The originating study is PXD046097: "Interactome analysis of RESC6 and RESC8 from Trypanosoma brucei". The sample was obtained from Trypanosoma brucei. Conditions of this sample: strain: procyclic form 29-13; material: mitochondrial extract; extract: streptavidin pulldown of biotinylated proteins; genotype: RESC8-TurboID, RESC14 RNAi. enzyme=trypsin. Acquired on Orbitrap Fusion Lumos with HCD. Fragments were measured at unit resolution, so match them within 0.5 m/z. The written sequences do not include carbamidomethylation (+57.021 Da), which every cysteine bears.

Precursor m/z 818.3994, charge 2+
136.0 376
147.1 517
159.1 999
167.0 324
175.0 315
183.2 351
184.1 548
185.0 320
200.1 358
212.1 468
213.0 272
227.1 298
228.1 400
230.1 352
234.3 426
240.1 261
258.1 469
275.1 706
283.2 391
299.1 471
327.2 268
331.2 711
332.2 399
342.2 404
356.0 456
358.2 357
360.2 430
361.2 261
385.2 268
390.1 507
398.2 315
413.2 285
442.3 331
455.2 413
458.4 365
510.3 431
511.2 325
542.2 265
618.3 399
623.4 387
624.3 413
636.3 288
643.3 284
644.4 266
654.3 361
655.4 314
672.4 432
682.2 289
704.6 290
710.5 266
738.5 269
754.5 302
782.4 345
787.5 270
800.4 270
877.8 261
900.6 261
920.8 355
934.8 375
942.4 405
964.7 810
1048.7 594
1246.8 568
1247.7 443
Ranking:
  NCDPNAPLMLYISK (very strong, 99%)
Monoisotopic mass: 1634.7796 Da
Mass error: +2.8 ppm
Bond coverage: 8 of 13
From protein: Elongation factor 2 (Tb10.70.2650, Q38BE4)
Species: Trypanosoma brucei
Measured neutral mass: 1634.784 Da
Labelled peaks:
136.0 376 imm Y
147.1 517 y1
159.1 999 n/a
167.0 324 n/a
175.0 315 n/a
183.2 351 n/a
184.1 548 n/a
185.0 320 n/a
200.1 358 n/a
212.1 468 n/a
213.0 272 n/a
227.1 298 n/a
228.1 400 n/a
230.1 352 n/a
234.3 426 y2
240.1 261 n/a
258.1 469 n/a
275.1 706 b2
283.2 391 n/a
299.1 471 n/a
327.2 268 n/a
331.2 711 n/a
332.2 399 n/a
342.2 404 n/a
356.0 456 n/a
358.2 357 n/a
360.2 430 n/a
361.2 261 n/a
385.2 268 n/a
390.1 507 b3
398.2 315 n/a
413.2 285 n/a
442.3 331 n/a
455.2 413 n/a
458.4 365 n/a
510.3 431 y4
511.2 325 n/a
542.2 265 n/a
618.3 399 n/a
623.4 387 y5
624.3 413 n/a
636.3 288 n/a
643.3 284 n/a
644.4 266 n/a
654.3 361 b6-H2O
655.4 314 n/a
672.4 432 b6
682.2 289 n/a
704.6 290 n/a
710.5 266 n/a
738.5 269 n/a
754.5 302 y6
782.4 345 n/a
787.5 270 n/a
800.4 270 n/a
877.8 261 n/a
900.6 261 n/a
920.8 355 n/a
934.8 375 n/a
942.4 405 n/a
964.7 810 y8
1048.7 594 n/a
1246.8 568 y11
1247.7 443 y11 isotope